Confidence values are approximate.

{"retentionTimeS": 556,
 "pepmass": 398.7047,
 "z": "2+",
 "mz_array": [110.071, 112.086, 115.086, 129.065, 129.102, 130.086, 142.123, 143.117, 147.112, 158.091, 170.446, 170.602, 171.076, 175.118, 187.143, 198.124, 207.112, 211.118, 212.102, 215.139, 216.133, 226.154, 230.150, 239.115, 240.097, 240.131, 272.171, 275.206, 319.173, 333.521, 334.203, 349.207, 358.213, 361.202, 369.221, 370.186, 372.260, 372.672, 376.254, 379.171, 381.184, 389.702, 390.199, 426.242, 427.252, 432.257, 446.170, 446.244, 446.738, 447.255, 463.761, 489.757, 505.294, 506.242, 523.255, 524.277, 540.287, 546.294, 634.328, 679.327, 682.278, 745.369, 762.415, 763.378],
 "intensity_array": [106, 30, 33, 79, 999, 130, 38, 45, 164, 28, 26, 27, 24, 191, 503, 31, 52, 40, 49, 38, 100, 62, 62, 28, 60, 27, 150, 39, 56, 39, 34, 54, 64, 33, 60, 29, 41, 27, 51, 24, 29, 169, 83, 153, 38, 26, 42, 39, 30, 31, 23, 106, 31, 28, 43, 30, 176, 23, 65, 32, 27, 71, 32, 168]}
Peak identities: 175.118 (y1 +R), 272.171 (y2 +P), 369.221 (y3 +P), 426.242 (y4 +G), 540.287 (y5 +N), 158.091 (y1-NH3), 523.255 (y5-NH3), 239.115 (b2-H2O), 240.097 (b2-NH3), 389.702 (prec-H2O^2), 390.199 (prec-NH3^2), 112.086 (imm. R-NH3)
Ranked matches:
#1 QQNGPPR: almost certain, 99%
Chemical formula: C32H53N13O11 | Precursor error: -4.9 ppm | Share of listed intensity explained: 23% | Backbone bonds with an ion: 5 of 6 | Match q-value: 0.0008 | Source protein: PDZ and LIM domain protein 5 (PDLIM5, Q96HC4) | Species: Homo sapiens

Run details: Sampled organism(s): Homo sapiens. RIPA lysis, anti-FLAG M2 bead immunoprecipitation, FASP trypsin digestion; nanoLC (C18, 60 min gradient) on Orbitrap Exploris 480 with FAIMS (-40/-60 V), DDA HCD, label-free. Sample conditions: strain: A549; material: cell lysate immunoprecipitate; extract: anti-FLAG immunoprecipitation. Protease: trypsin. Setup: Orbitrap Exploris 480, HCD.